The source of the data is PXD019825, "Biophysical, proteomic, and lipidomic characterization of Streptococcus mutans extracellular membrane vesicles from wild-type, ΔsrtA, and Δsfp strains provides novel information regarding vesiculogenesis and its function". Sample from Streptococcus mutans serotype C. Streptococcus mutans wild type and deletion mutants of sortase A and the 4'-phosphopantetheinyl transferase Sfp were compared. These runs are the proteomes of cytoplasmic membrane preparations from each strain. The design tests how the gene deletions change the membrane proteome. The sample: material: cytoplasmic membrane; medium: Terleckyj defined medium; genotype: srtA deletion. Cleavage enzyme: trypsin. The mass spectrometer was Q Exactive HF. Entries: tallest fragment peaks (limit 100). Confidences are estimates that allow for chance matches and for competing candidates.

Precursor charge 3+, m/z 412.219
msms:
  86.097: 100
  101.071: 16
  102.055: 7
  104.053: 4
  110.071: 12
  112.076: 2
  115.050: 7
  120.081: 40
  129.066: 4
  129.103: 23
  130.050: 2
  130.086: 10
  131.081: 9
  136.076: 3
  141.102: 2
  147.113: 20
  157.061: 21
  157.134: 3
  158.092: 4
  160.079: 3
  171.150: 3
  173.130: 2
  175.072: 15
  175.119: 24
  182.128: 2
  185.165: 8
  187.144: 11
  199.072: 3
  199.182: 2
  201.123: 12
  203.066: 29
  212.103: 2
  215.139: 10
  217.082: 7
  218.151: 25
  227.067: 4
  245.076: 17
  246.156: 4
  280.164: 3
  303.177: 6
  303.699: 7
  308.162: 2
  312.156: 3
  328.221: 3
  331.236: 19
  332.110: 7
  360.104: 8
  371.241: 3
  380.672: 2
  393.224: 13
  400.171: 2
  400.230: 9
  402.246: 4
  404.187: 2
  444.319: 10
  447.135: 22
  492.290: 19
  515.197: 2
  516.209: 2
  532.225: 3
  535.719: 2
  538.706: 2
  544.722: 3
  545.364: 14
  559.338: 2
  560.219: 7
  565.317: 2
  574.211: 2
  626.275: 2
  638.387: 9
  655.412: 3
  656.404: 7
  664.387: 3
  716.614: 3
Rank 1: QALSDEVVFAR
Confidence: high, 90%
Lower-ranked matches: none close
Elemental formula: C54H87N15O18
Monoisotopic mass: 1233.6354 Da
Matched intensity: 34%
Order not shown by the fragments: Q1-L3, S4-V7
Peak identities: 86.097 [imm(L/I)], 101.071 [a1], 102.055 [imm(E)], 120.081 [imm(F)], 158.092 [y1-NH3], 175.119 [y1], 246.156 [y2], 308.162 [y8+++], 393.224 [y3], 492.290 [y4], 626.275 [b6-H2O]
Likely interfering peptide: SDEDIQTILAK [z=3] - 147.113 [y1], 203.066 [b2], 218.151 [y2], 331.236 [y3], 332.110 [b3], 444.319 [y4], 447.135 [b4], 545.364 [y5], 560.219 [b5]